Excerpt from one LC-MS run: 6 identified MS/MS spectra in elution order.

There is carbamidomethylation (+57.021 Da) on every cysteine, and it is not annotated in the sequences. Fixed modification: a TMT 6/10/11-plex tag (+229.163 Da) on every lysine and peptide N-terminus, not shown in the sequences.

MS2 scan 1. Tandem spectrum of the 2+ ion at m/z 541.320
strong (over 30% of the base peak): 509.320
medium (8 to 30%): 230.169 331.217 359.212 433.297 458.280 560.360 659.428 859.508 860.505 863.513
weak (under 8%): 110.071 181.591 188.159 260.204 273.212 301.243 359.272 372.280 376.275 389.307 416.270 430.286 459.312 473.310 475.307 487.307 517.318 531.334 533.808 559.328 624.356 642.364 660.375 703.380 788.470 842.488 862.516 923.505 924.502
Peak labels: 487.31 -> y4 | 624.36 -> y5 +H | 359.21 -> b1 +E | 458.28 -> b2 +V | 331.22 -> a1 | 430.29 -> a2 | 110.07 -> H immonium | 230.17 -> tag ion
Sequence: EVHQALR (prob. 0.90)

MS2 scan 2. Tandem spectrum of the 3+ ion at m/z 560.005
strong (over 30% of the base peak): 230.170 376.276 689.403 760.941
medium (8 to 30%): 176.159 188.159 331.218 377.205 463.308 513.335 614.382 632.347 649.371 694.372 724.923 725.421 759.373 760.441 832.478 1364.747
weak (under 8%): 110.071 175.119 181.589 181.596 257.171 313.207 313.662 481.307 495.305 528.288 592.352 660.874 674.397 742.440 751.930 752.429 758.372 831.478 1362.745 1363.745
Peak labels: 376.28 -> y1 +K | 463.31 -> y2 +S | 592.35 -> y3 +E | 689.40 -> y4 +P | 674.40 -> y8 2+ | 331.22 -> b1 +T | 632.35 -> b4 +TEA | 495.31 -> b5 2+ +K | 230.17 -> tag ion
Sequence: TTEAKPESK (prob. 0.99)

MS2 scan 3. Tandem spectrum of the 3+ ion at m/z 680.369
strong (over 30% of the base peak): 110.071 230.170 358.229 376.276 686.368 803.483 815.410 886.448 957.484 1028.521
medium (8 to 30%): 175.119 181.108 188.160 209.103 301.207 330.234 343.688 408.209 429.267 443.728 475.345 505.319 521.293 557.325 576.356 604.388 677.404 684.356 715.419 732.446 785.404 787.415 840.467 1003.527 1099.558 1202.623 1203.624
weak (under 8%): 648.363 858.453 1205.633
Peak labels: 376.28 -> y1 +K | 475.35 -> y2 +V | 604.39 -> y3 +E | 732.45 -> y4 +Q | 803.48 -> y5 +A | 301.21 -> b1 +A | 429.27 -> b2 +Q | 557.33 -> b3 +Q | 686.37 -> b4 +E | 815.41 -> b5 +E | 886.45 -> b6 +A | 957.48 -> b7 +A | 1028.52 -> b8 +A | 1099.56 -> b9 +A | 715.42 -> y4-NH3 | 787.42 -> a5 | 858.45 -> a6 | 181.11 -> int(AH-CO) | 209.10 -> int(AH) | 110.07 -> H immonium | 230.17 -> tag ion
Sequence: AQQEEAAAAHAQEVK (prob. 0.99)

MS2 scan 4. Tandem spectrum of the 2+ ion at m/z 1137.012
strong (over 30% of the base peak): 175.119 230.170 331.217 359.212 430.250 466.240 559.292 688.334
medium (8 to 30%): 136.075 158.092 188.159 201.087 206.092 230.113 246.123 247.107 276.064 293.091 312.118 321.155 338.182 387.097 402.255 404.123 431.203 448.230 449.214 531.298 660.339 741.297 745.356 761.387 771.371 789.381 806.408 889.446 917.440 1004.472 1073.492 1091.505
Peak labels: 175.12 -> y1 +R | 338.18 -> y2 +Y | 466.24 -> y3 +Q | 741.30 -> y5 +CD | 359.21 -> b1 +E | 430.25 -> b2 +A | 559.29 -> b3 +E | 688.33 -> b4 +E | 789.38 -> b5 +T | 917.44 -> b6 +Q | 1004.47 -> b7 +S | 1091.51 -> b8 +S | 158.09 -> y1-NH3 | 321.16 -> y2-NH3 | 448.23 -> y3-H2O | 449.21 -> y3-NH3 | 771.37 -> b5-H2O | 1073.49 -> b8-H2O | 331.22 -> a1 | 402.26 -> a2 | 531.30 -> a3 | 660.34 -> a4 | 761.39 -> a5 | 889.45 -> a6 | 201.09 -> int(AE) | 230.11 -> int(TQ) | 276.06 -> int(CD) | 404.12 -> int(CDQ) | 136.08 -> Y immonium | 230.17 -> tag ion
Sequence: EAEETQSSLQAECDQYR (prob. 0.99)

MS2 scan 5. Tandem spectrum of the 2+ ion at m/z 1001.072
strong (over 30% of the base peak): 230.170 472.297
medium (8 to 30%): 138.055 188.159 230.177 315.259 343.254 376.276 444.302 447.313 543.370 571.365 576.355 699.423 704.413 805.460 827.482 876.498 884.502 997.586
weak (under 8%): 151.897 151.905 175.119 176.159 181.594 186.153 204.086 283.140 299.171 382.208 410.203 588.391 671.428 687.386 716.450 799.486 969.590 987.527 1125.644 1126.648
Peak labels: 376.28 -> y1 +K | 447.31 -> y2 +A | 576.36 -> y3 +E | 704.41 -> y4 +Q | 805.46 -> y5 +T | 876.50 -> y6 +A | 343.25 -> b1 +L | 472.30 -> b2 +E | 571.37 -> b3 +V | 699.42 -> b4 +Q | 827.48 -> b5 +Q | 884.50 -> b6 +G | 997.59 -> b7 +L | 1125.64 -> b8 +Q | 687.39 -> y4-NH3 | 987.53 -> y7-NH3 | 315.26 -> a1 | 444.30 -> a2 | 543.37 -> a3 | 671.43 -> a4 | 799.49 -> a5 | 969.59 -> a7 | 299.17 -> int(QGL) | 230.17 -> tag ion | 1126.65 -> b8 isotope
Sequence: LEVQQGLQATQEAK (prob. 0.99)

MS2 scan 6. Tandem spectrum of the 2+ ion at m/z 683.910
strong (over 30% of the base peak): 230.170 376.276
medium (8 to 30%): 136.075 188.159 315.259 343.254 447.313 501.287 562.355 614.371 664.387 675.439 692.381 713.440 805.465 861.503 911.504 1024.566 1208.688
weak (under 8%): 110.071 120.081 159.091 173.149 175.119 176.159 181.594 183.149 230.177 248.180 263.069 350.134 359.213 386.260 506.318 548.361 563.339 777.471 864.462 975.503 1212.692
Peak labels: 376.28 -> y1 +K | 562.36 -> y2 +W | 675.44 -> y3 +L | 861.50 -> y5 +GE | 1024.57 -> y6 +Y | 343.25 -> b1 +I | 506.32 -> b2 +Y | 563.34 -> b3 +G | 692.38 -> b4 +E | 805.47 -> b5 +L | 315.26 -> a1 | 664.39 -> a4 | 777.47 -> a5 | 350.13 -> int(YGE) | 136.08 -> Y immonium | 159.09 -> W immonium | 230.17 -> tag ion
Sequence: IYGELWK (prob. 0.99)
Probably co-isolated: GVDIVM[Oxidation]DPLGGSDTAK, 3+, precursor 683.70. Ions: 386.26 -> b2 | 447.31 -> y2 | 501.29 -> b3 | 548.36 -> y3 | 614.37 -> b4 | 713.44 -> b5 | 864.46 -> y7 | 975.50 -> b7

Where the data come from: Material from Sus scrofa domesticus was analysed. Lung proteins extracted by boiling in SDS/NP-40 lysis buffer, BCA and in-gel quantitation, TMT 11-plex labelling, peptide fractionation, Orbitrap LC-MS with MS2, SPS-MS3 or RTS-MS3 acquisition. Recorded for this sample: material: lung tissue; tmt mix: control and hydrogen sulfide inhalation lung samples; fraction: fraction 4. The proteins were cleaved with trypsin. Spectra were acquired by HCD fragmentation; the instrument was Orbitrap Fusion Lumos.